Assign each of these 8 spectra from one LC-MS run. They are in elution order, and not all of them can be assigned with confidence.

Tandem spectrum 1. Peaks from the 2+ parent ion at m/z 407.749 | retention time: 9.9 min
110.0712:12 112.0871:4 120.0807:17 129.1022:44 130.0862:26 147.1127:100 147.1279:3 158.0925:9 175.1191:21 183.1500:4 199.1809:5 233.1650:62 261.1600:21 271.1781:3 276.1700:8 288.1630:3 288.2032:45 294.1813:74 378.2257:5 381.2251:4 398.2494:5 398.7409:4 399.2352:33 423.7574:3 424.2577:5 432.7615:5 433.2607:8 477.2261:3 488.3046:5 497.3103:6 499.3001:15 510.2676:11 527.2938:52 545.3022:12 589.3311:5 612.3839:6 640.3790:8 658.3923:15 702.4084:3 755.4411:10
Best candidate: RLGAEIR
Certainty: fairly confident, 85%
Explained peaks: 112.0871 = imm R-NH3, 158.0925 = y(1)-NH3, 175.1191 = y(1), 271.1781 = y(2)-NH3, 288.2032 = y(2), 381.2251 = b(4)-NH3, 398.2494 = b(4), 398.7409 = precursor-H2O²⁺, 399.2352 = precursor-NH3²⁺, 499.3001 = a(5), 510.2676 = b(5)-NH3, 527.2938 = b(5), 545.3022 = y(5), 612.3839 = a(6), 640.3790 = b(6), 658.3923 = y(6)

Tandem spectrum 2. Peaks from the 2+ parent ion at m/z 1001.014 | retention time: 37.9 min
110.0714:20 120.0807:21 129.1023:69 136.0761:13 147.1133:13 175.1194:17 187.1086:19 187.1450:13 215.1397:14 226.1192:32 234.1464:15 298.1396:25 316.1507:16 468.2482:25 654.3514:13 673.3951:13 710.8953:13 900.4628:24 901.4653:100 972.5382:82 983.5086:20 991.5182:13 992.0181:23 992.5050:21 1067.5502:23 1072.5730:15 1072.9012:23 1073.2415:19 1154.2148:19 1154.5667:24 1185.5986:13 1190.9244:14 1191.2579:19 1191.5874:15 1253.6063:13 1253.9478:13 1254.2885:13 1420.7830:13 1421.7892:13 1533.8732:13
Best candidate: [-17.0265]-QMGQVSLLTREEEVAISK
Certainty: tentative, 50%
Explained peaks: 129.1023 = y(1)-H2O, 147.1133 = y(1), 234.1464 = y(2), 992.0181 = precursor-H2O²⁺, 992.5050 = precursor-NH3²⁺

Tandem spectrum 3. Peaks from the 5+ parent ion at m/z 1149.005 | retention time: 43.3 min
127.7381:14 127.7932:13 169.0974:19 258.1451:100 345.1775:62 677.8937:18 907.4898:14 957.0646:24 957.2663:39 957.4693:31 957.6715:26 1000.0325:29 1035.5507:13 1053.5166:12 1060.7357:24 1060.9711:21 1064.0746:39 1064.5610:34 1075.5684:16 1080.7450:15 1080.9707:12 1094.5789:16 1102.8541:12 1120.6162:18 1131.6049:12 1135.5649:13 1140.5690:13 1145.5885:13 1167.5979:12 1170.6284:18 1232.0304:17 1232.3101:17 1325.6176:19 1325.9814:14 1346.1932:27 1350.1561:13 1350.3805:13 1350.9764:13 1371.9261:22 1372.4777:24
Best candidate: none found

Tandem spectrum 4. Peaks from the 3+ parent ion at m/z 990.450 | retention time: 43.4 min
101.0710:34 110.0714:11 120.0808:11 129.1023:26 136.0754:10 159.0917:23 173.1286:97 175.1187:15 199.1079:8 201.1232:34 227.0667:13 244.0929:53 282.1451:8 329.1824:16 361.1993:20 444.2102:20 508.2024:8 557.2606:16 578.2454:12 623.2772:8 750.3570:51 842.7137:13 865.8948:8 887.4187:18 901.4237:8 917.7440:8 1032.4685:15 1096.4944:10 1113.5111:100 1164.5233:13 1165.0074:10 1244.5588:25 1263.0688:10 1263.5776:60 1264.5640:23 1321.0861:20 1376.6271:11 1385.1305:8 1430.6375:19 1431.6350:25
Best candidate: no peptide assigned

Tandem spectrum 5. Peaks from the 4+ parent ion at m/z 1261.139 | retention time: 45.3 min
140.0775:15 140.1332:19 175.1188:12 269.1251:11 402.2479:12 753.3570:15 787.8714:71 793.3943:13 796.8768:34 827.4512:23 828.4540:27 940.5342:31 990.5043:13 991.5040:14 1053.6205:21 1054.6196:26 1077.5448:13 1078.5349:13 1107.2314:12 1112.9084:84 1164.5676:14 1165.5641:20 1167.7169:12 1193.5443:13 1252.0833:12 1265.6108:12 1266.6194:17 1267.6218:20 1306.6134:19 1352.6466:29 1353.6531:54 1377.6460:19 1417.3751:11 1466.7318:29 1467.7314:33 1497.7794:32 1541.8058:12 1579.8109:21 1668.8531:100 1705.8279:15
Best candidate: unidentified
Part of the spectrum fits: ILLTEQEILLSTSSGTGLMEGAVR [z=2] - 175.1188 = y(1), 402.2479 = y(4), 827.4512 = b(7), 940.5342 = b(8), 990.5043 = y(10), 1053.6205 = b(9), 1164.5676 = y(12), 1265.6108 = y(13), 1352.6466 = y(14)

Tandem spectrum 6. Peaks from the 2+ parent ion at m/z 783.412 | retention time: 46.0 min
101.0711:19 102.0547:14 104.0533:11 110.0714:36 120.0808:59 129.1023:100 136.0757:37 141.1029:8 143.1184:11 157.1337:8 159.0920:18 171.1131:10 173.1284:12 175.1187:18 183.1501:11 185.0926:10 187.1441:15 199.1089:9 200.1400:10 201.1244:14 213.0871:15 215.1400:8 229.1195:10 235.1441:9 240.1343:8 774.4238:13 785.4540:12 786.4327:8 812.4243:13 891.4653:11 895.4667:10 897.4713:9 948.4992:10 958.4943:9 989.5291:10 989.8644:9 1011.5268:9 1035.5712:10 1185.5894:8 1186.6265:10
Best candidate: unknown

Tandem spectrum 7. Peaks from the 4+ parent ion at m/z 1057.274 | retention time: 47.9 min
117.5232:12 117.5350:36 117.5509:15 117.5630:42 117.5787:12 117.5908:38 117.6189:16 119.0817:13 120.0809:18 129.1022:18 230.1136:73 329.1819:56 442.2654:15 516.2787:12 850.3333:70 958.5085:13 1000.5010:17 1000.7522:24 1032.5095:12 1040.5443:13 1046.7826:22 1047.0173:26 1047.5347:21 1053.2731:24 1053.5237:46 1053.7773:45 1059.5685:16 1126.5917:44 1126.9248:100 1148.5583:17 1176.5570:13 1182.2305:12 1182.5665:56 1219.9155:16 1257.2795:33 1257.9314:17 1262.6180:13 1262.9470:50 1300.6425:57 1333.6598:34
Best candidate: none found

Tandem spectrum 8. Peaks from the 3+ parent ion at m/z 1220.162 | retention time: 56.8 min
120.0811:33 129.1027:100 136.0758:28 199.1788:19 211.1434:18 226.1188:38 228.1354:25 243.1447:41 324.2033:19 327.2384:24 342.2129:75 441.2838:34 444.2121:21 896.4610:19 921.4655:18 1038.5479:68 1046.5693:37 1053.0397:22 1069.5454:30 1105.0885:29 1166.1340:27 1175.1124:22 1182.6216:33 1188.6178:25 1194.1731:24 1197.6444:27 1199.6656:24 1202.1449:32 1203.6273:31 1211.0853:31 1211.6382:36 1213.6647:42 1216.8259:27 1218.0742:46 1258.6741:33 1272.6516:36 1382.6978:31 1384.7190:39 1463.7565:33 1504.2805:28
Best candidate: none found

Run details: The sample under study is from Akkermansia muciniphila ATCC BAA-835. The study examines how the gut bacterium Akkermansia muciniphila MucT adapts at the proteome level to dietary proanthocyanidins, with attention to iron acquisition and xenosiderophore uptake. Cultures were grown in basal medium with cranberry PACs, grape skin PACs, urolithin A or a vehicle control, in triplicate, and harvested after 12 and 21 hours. Experimental condition: strain: MucT (ATCC BAA-835); material: cells; medium: basal medium; treatment: vehicle control; time: 12 h. The protease used was trypsin. Measured on Orbitrap Exploris 480 (HCD).